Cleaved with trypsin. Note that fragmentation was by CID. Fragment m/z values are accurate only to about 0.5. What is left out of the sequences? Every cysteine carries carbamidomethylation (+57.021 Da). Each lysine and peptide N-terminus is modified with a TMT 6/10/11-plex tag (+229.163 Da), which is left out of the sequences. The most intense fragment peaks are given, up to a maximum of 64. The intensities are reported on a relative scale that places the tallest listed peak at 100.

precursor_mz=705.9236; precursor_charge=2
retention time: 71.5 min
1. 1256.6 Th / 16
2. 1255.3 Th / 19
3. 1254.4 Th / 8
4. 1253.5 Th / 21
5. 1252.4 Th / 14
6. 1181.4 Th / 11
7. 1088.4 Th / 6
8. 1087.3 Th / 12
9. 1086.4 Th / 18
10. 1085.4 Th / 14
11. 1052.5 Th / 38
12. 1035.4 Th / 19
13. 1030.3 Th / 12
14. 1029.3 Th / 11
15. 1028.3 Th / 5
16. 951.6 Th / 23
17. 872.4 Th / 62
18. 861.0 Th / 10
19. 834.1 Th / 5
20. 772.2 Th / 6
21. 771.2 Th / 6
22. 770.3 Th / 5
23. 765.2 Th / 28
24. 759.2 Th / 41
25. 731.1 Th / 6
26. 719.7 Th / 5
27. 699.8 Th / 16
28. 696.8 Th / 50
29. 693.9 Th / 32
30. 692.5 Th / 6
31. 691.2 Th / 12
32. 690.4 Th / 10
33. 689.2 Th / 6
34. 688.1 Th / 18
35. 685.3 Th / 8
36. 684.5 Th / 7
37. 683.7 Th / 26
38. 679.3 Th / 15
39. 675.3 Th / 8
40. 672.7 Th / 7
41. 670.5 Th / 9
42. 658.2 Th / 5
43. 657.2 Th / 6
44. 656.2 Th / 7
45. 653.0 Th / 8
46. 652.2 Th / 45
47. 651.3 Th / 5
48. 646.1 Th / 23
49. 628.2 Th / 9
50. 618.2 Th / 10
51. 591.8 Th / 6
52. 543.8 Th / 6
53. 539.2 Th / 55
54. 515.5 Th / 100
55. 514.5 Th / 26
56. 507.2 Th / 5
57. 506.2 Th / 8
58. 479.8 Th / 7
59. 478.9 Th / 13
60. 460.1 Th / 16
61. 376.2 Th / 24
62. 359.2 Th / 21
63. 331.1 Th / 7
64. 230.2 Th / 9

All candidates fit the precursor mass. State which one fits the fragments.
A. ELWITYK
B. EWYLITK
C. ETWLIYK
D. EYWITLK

C; ETWLIYK. The b and y ions that match come to 8 for A, 4 for B, 12 for C and 4 for D.

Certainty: 99%
Peak identities: b5 at 872.4, y2 at 539.2, precursor-H2O^2 at 696.8, y3 at 652.2, b4 at 759.2, y6 at 1052.5, y4 at 765.2, y1 at 376.2, y5 at 951.6, b3 at 646.1, b1 or y1-NH3 at 359.2, b6 at 1035.4, b2 at 460.1, a3 at 618.2, b3-H2O at 628.2, y3 isotope at 653.0, a1 at 331.1